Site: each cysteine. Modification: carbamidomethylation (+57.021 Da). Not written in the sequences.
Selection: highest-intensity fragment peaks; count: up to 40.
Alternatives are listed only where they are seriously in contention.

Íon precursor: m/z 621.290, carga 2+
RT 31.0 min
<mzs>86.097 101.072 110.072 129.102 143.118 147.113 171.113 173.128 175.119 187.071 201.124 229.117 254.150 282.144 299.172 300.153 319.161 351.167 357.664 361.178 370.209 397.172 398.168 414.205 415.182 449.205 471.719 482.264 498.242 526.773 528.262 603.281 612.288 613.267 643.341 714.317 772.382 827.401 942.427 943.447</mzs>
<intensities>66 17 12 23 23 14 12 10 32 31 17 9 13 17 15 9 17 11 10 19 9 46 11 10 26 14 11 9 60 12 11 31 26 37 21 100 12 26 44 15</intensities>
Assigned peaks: 175.12: y1 +R, 498.24: y4 +HGE, 613.27: y5 +D, 714.32: y6 +T, 357.66: y6(2+), 827.40: y7 +I, 414.21: y7(2+), 942.43: y8 +D, 471.72: y8(2+), 187.07: b2 +EG, 300.15: b3 +L, 415.18: b4 +D, 528.26: b5 +I, 282.14: b3-18, 397.17: b4-18, 612.29: precursor-18(2+), 201.12: int(LD-28), 229.12: int(LD), 86.10: immonium L/I, 110.07: immonium H
Matches: {"EGLDITDHGER": "99%"}
Chemical formula: C50H80N16O21
Backbone bonds with an ion: 7 of 10
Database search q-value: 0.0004
Precursor neutral mass: 1240.565 Da
Further peaks fit a co-eluting peptide: AVQAVEPNADVK, charge 2, m/z 620.83; its peaks: 147.11: y1, 171.11: b2, 299.17: b3, 370.21: b4, 643.34: y6, 772.38: y7

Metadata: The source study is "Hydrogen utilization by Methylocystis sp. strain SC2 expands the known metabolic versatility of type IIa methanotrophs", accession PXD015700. Sample source (organism): Methylocystis hydrogenophila. Conditions of this sample: strain: SC2; material: cells. Digestion: trypsin. Acquisition instrument: Q Exactive.